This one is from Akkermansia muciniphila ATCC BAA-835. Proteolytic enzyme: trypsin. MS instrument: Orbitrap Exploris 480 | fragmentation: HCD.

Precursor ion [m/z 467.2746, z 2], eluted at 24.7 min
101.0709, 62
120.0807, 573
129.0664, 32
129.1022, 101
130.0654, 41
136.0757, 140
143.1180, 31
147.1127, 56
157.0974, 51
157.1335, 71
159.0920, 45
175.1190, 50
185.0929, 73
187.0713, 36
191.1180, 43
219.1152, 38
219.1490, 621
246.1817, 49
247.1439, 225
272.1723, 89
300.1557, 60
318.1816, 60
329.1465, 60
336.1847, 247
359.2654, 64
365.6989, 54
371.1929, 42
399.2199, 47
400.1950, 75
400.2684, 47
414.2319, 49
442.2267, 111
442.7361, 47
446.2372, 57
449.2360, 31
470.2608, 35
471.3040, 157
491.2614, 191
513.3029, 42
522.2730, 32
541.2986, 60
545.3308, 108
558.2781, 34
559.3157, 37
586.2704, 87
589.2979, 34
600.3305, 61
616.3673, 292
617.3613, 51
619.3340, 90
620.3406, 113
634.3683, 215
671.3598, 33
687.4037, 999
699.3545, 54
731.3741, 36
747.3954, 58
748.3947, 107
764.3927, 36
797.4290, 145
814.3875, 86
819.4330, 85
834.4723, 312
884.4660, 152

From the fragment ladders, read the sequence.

The precursor is at m/z 467.2746, its charge is 2+, and its neutral mass is 932.535 Da.

Reading the y ions from the C-terminus, with water plus a proton (19.018) as the start:
y1 147.1127: +128.0949 = K
y2 246.1817: +99.0690 = V
y3 359.2654: +113.0837 = L/I
y 545.3308: +186.0654 = tentatively W, or A + D, or E + G, order unknown
y 616.3673: +71.0365 = A
y 687.4037: +71.0364 = A
y 834.4723: +147.0686 = F
Remainder from the last y ion to MH+: 99.07 = V

From the N-terminus, the b series, with one proton (1.007) as its origin:
b2 247.1439: +246.1366 = tentatively F + V, order unknown
b3 318.1816: +71.0377 = A
b 446.2372: +128.0556 = tentatively Q, or A + G, order unknown

b 446.2372 plus y 545.3308 differs from the neutral mass plus two protons by 57.02 = G
b 446.2372 plus y 359.2654 differs from the neutral mass plus two protons by 129.05 = E

The matched peptide reads VFAAGELVK and has a calculated mass of 932.533 Da. The ladders do not distinguish L from I.

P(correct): 0.99
Peak identities:
- y7, 687.4037
- a2, 219.1490
- Imm-F, 120.0807
- y8, 834.4723
- y6, 616.3673
- b2, 247.1439
- y5, 545.3308
- y1-H2O, 129.1022
- y3, 359.2654
- b3, 318.1816
- internal AAGE, 329.1465
- internal GEL, 300.1557
- b5, 446.2372
- y1, 147.1127
- y2, 246.1817
- internal AGEL, 371.1929
- internal GE, 187.0713
Likely interfering peptide: AGDRWIADPSYYAKPR (4+, m/z 467.24): b2 129.0664, y1 175.1190, y2 272.1723, b4 400.1950, y3 400.2684, y4 471.3040, b5 586.2704, y5 634.3683, b6 699.3545, y6 797.4290, y7 884.4660